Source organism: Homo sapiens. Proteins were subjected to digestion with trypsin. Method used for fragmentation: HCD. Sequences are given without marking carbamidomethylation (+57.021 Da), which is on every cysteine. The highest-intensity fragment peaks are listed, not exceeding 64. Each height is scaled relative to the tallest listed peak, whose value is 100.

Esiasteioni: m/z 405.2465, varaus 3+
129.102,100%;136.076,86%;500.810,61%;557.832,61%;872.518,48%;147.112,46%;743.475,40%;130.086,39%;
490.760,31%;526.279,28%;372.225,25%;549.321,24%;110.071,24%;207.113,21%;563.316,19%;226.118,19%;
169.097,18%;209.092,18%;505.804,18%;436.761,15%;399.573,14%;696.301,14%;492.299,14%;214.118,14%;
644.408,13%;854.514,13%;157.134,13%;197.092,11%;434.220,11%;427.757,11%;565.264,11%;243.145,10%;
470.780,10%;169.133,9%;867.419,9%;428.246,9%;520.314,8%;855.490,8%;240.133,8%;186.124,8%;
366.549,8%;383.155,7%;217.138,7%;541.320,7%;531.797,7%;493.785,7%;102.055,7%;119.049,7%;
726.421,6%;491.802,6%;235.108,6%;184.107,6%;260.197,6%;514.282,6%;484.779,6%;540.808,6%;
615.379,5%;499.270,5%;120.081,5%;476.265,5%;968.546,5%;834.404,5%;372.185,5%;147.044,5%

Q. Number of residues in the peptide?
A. Number of residues: 10.

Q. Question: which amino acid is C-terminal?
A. Lysine, K.

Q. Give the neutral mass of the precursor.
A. 1212.718 Da, which is the difference m/z − 1.00728 multiplied by 3.

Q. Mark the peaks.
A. y1-H2O 129.102, y8++ 500.810, y9++ 557.832, y7 872.518, y1 147.112, y6 743.475, y1-NH3 130.086, y9+++ 372.225, y9-NH3++ 549.321, y7++ 436.761, precursor-NH3+++ 399.573, y8-NH3++ 492.299, b2 214.118, y5 644.408, y7-H2O 854.514, b2-NH3 197.092, y7-H2O++ 427.757, NK internal 243.145, y7-NH3 855.490, a2 186.124, imm. E 102.055, y8-H2O++ 491.802, y2 260.197, NKE internal 372.185

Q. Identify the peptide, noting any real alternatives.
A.
1) VNKEVERVLK	secure, 99%